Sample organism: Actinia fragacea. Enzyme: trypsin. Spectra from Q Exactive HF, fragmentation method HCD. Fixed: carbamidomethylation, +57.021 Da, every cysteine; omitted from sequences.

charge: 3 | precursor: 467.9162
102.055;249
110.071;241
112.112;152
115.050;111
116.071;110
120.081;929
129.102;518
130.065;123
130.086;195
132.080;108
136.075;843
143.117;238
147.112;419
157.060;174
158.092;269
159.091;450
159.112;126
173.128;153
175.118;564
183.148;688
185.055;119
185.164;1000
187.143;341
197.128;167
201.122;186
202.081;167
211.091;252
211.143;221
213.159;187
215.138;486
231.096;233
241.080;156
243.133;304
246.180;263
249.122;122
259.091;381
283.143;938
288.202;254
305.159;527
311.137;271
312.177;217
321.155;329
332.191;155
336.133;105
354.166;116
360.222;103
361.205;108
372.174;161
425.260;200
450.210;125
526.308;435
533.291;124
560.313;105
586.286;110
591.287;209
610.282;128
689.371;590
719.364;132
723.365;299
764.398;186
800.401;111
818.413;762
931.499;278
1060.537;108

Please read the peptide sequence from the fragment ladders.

Precursor (3+) at m/z 467.9162: neutral mass 1400.727 Da.

The y ions, taken from the C-terminus, build up from water plus a proton (19.018):
y1 175.118: +156.100 = R
y2 312.177: +137.059 = H
y3 425.260: +113.083 = L/I
y4 526.308: +101.048 = T
y5 689.371: +163.063 = Y
y6 818.413: +129.042 = E
y7 931.499: +113.086 = L/I
y8 1060.537: +129.038 = E
Step from the final y ion to the whole peptide (MH+): 341.20 = an unassigned stretch

What the steps support is {341.20}ELEYTLHR; they leave the rest open. Read L as L or I.

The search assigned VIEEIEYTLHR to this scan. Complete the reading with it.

Gap 341.20 -> VIE (341.195)
The whole peptide comes to 1400.730 Da, against 1400.727 measured.

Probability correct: 99%
Marked peaks:
ion	m/z
y1	175.12
y2	312.18
y3	425.26
y4	526.31
y5	689.37
y6	818.41
y7	931.50
y8	1060.54
b2	213.16
y1-NH3	158.09
y6-H2O	800.40
y9-H2O^2+	586.29
a2	185.16
int(IEE-H2O)	354.17
int(IEE)	372.17
imm E	102.06
imm H	110.07
imm Y	136.08